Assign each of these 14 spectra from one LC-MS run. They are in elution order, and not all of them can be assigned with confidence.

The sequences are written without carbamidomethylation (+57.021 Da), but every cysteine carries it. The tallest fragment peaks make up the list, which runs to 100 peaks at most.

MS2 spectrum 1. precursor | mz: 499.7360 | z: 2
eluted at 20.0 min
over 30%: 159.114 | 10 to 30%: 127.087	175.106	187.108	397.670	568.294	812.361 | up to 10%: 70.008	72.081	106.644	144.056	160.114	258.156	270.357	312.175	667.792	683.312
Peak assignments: 312.175 (y2 +HR), 568.294 (y4 +QQ), 683.312 (y5 +D), 812.361 (y6 +E), 187.108 (b2 +SV), 159.114 (a2), 72.081 (immonium V)
Peptide candidates:
1. SVEDQQHR | 99%

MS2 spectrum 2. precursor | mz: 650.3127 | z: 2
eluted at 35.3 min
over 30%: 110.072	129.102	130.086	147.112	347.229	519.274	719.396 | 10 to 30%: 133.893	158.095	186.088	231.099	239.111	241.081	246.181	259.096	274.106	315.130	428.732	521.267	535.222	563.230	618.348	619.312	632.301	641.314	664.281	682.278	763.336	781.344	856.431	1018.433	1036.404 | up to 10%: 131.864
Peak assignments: 147.112 (y1 +K), 246.181 (y2 +V), 347.229 (y3 +T), 519.274 (y5 +GD), 618.348 (y6 +V), 719.396 (y7 +T), 428.732 (y8(2+) +H), 521.267 (y10(2+) +GQ), 259.096 (b2 +EE), 682.278 (b6), 781.344 (b7 +V), 129.102 (y1-18), 130.086 (y1-17), 241.081 (b2-18), 563.230 (b5-18), 664.281 (b6-18), 763.336 (b7-18), 231.099 (a2), 641.314 (precursor-18(2+)), 186.088 (int. GQ), 274.106 (int. GDT), 315.130 (int. EGQ), 110.072 (immonium H)
Peptide candidates:
1. EEGQHTVGDTVK | 99%

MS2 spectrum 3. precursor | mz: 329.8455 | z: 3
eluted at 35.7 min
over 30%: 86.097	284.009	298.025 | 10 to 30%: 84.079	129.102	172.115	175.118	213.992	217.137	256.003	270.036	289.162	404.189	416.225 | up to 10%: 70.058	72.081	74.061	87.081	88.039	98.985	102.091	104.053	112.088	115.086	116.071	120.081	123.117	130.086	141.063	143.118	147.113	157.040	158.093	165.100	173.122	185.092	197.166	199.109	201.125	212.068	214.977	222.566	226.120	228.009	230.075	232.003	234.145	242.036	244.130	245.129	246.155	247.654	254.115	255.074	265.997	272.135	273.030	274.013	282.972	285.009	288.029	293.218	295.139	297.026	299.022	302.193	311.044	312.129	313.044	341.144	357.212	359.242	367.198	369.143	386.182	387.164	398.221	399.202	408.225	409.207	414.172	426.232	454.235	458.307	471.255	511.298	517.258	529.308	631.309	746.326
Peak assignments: 175.118 (y1 +R), 289.162 (y2 +N), 404.189 (y3 +D), 631.309 (y5 +NL), 357.212 (b3 +LKD), 471.255 (b4 +N), 158.093 (y1-17), 272.135 (y2-17), 387.164 (y3-17), 84.079 (immonium K-17), 86.097 (immonium L/I), 88.039 (immonium D), 112.088 (immonium R-17)
Peptide candidates:
1. LKDNLDNR | 95%

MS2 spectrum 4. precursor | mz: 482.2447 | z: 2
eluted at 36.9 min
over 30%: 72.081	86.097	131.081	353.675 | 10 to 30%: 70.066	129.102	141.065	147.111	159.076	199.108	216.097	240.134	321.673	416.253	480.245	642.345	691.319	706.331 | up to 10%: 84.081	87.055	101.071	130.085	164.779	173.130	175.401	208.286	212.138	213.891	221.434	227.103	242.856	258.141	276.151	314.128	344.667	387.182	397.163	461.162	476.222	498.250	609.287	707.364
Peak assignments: 147.111 (y1 +K), 480.245 (y4 +SM[+15.9949]V), 609.287 (y5 +E), 706.331 (y6 +P), 353.675 (y6(2+)), 159.076 (b2 +GT), 258.141 (b3 +V), 129.102 (y1-18), 130.085 (y1-17), 642.345 (y6-64), 321.673 (y6-64(2+)), 344.667 (y6-18(2+)), 141.065 (b2-18), 240.134 (b3-18), 131.081 (a2), 199.108 (int. PE-28), 227.103 (int. PE), 70.066 (immonium P), 72.081 (immonium V), 84.081 (immonium K-17)
Peptide candidates:
1. GTVPESM[+15.9949]VK | 99%

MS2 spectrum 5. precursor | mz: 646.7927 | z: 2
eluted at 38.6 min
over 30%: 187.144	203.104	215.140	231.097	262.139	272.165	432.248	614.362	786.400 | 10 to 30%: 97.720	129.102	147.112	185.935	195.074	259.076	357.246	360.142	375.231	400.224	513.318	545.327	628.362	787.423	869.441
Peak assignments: 400.224 (y3 +QPR), 513.318 (y4 +I), 614.362 (y5 +T), 786.400 (y7 +GD), 231.097 (b2 +TE), 360.142 (b3 +E), 869.441 (y8-64), 203.104 (a2)
Peptide candidates:
1. TEEM[+15.9949]GDTIQPR | 99%

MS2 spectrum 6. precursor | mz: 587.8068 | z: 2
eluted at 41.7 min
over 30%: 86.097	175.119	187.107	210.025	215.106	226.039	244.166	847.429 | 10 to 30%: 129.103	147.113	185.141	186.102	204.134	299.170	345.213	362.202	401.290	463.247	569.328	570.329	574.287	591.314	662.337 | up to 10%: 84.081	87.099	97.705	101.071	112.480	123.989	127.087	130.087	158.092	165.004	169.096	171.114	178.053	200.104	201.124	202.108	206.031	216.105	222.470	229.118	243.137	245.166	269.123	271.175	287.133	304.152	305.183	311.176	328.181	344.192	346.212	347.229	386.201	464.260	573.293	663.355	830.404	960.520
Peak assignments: 147.113 (y1 +K), 204.134 (y2 +G), 305.183 (y3 +T), 362.202 (y4 +G), 463.247 (y5 +T), 591.314 (y6 +Q), 662.337 (y7 +A), 847.429 (y9 +GQ), 960.520 (y10 +I), 215.106 (b2 +DV), 328.181 (b3 +I), 129.103 (y1-18), 130.087 (y1-17), 344.192 (y4-18), 573.293 (y6-18), 574.287 (y6-17), 830.404 (y9-17), 187.107 (a2), 171.114 (int. IG), 200.104 (int. QA), 269.123 (int. QTG-18), 287.133 (int. QTG), 299.170 (int. IGQ), 84.081 (immonium K-17), 86.097 (immonium L/I), 101.071 (immonium Q), 87.099 (immonium L/I M+1)
Peptide candidates:
1. DVIGQAQTGTGK | 99%

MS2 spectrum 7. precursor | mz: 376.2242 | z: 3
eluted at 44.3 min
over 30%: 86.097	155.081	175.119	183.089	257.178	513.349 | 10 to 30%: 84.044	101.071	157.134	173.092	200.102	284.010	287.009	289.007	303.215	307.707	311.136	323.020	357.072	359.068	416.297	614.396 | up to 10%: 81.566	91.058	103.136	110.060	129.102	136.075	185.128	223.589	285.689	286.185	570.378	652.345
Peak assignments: 175.119 (y1 +R), 303.215 (y2 +K), 416.297 (y3 +I), 513.349 (y4 +P), 257.178 (y4(2+)), 614.396 (y5 +T), 286.185 (y2-17), 311.136 (b3-18), 173.092 (a2), 157.134 (int. AL-28), 185.128 (int. AL), 200.102 (int. AQ), 84.044 (immonium E-18), 86.097 (immonium L/I), 101.071 (immonium Q)
Peptide candidates:
1. EAQALTPIKR | 99%

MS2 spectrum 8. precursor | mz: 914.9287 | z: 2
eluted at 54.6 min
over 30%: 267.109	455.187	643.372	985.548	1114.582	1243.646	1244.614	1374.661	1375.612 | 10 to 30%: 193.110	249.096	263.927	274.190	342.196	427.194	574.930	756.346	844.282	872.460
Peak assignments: 274.190 (y2 +VR), 872.460 (y7), 985.548 (y8 +L), 1114.582 (y9 +E), 1243.646 (y10 +E), 1374.661 (y11 +M), 455.187 (b4), 427.194 (a4), 267.109 (int. EH)
Peptide candidates:
1. STEHMEELNDQQIVR | 90%

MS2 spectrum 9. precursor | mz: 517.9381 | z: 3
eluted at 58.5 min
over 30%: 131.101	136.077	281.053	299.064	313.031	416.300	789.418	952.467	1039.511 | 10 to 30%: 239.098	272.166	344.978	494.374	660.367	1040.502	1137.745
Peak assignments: 416.300 (y3 +LRK), 660.367 (y5 +ED), 789.418 (y6 +E), 952.467 (y7 +Y), 1039.511 (y8 +S), 136.077 (immonium Y)
Peptide candidates:
1. IQSALSYEEDLRK | 90%

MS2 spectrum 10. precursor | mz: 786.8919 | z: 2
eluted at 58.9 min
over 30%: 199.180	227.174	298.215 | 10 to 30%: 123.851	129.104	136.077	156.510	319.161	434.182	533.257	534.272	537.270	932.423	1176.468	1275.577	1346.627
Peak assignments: 319.161 (y3 +GDK), 434.182 (y4 +D), 533.257 (y5 +V), 932.423 (y9), 1275.577 (y12 +VDE), 1346.627 (y13 +A), 227.174 (b2 +LI), 298.215 (b3 +A), 129.104 (y1-18), 199.180 (a2)
Peptide candidates:
1. LIAVDENGDIVDGDK | 90%

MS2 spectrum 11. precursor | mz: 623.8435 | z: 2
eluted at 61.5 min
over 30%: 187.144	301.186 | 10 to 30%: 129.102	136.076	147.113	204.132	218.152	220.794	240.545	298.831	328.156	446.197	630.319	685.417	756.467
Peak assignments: 147.113 (y1 +K), 204.132 (y2 +G), 301.186 (y3 +P), 685.417 (y7), 756.467 (y8 +A), 328.156 (b4), 129.102 (a2), 136.076 (immonium Y)
Peptide candidates:
1. VGGNYAASLLPGK | 99%

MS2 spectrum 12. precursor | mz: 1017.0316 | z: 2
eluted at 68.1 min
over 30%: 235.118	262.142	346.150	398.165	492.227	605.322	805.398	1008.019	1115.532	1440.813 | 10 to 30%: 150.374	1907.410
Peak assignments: 262.142 (y2 +DK), 492.227 (y4 +TE), 605.322 (y5 +I), 1440.813 (y13), 235.118 (b2 +HP), 346.150 (b3-18), 1008.019 (precursor-18(2+))
Peptide candidates:
1. HPETGAVIIGPNELITEDK | 90%

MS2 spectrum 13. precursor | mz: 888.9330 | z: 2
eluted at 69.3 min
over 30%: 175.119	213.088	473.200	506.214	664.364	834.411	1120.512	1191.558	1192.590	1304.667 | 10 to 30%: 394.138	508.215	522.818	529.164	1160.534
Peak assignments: 175.119 (y1 +R), 834.411 (y7), 1191.558 (y11), 1304.667 (y12 +L), 473.200 (b4), 213.088 (int. PD)
Peptide candidates:
1. M[+15.9949]PDLLAGQTPNVFSDR | 90%

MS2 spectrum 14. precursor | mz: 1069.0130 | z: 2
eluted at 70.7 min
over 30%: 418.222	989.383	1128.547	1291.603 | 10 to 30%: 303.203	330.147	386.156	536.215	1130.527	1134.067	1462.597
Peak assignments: 303.203 (y3 +GVK), 418.222 (y4 +D), 1128.547 (y10), 1291.603 (y11 +Y)
Peptide candidates:
1. ITDNMTGIYPSYYTVDGVK | 60%

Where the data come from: The study covers Streptococcus pneumoniae TIGR4 and Streptococcus pneumoniae D39. The proteins underwent trypsin digestion. The mass spectrometer was Q Exactive HF.